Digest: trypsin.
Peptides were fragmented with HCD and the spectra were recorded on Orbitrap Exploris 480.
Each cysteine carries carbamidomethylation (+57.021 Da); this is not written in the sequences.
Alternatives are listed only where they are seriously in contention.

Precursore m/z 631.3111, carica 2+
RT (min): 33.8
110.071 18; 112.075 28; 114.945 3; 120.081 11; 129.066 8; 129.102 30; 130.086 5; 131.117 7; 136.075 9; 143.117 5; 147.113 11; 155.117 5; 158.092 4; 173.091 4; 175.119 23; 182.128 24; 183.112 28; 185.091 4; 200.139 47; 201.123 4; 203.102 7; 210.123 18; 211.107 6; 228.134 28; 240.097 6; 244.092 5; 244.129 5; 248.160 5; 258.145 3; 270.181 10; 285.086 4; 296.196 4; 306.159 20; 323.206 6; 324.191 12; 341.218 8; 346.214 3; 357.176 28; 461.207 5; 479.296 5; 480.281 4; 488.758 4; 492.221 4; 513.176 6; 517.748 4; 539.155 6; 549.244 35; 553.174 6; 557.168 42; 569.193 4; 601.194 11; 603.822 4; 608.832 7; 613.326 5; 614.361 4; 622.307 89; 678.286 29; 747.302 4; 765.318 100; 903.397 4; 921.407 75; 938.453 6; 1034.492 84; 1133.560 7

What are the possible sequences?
{"QVIK[Formyl]SEGGEMR": "90%"}

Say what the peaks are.
158.092 = y1-NH3, 175.119 = y1, 200.139 = a2, 210.123 = b2-H2O, 211.107 = b2-NH3, 228.134 = b2, 244.092 = internal EGG, 244.129 = internal K[Formyl]S, 270.181 = internal IK[Formyl], 306.159 = y2, 323.206 = b3-H2O, 324.191 = b3-NH3, 341.218 = b3, 461.207 = y8 2+, 479.296 = b4-H2O, 480.281 = b4-NH3, 492.221 = y4, 517.748 = y9 2+, 549.244 = y5, 622.307 = prec-H2O 2+, 678.286 = y6, 747.302 = y7-H2O, 765.318 = y7, 903.397 = y8-H2O, 921.407 = y8, 938.453 = b9-H2O, 1034.492 = y9, 1133.560 = y10

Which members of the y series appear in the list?
y1, y2, y4, y5, y6, y7, y8, y9 and y10.